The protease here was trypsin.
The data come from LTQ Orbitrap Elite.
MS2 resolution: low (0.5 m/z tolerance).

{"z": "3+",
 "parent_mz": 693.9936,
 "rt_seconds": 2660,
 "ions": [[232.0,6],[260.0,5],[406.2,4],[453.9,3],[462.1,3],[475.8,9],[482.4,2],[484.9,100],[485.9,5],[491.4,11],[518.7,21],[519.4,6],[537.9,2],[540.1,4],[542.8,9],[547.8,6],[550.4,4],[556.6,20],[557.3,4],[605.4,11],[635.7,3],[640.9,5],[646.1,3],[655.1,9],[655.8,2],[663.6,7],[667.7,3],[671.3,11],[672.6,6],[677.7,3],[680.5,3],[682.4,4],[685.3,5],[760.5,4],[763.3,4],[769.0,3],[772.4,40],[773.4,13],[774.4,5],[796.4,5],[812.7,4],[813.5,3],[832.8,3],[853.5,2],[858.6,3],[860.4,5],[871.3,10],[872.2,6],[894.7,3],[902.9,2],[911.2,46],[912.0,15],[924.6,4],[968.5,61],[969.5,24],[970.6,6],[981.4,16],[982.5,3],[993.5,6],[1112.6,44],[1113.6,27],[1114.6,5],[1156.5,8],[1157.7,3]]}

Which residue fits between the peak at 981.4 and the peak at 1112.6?
Spacing 131.2 -> methionine (M), residue mass 131.0.

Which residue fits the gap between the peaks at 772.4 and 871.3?
Taking the difference yields 98.9, in agreement with valine (V), residue mass 99.1.

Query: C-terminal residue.
That is arginine (R).

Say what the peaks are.
y5	671.3
y6	772.4
y7	871.3
y8	968.5
y8^2	484.9
y9^2	550.4
y10	1156.5
y13^2	760.5
y15^2	860.4
y16^2	911.2
b2	260.0
b7^2	406.2
b8	924.6
b9	981.4
b9^2	491.4
b10	1112.6
b10^2	556.6
b11^2	605.4
b12^2	655.1
y7-18	853.5
y6 13C	773.4
y7 13C	872.2
y8 13C	969.5
b9 13C	982.5
b10 13C	1113.6

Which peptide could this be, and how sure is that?
C(+57.02)VTEAHLLGMPVTDSMYR (prob. 99%)

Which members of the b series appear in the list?
b2, b7, b8, b9, b10, b11 and b12.

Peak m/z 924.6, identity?
It is b8 at m/z 924.6: the first 8 residues (CVTEAHLL), charge 1+.

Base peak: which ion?
mz=484.9; ion=y8^2; description=the last 8 residues (PVTDSMYR), charge 2+

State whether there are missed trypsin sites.
It has none.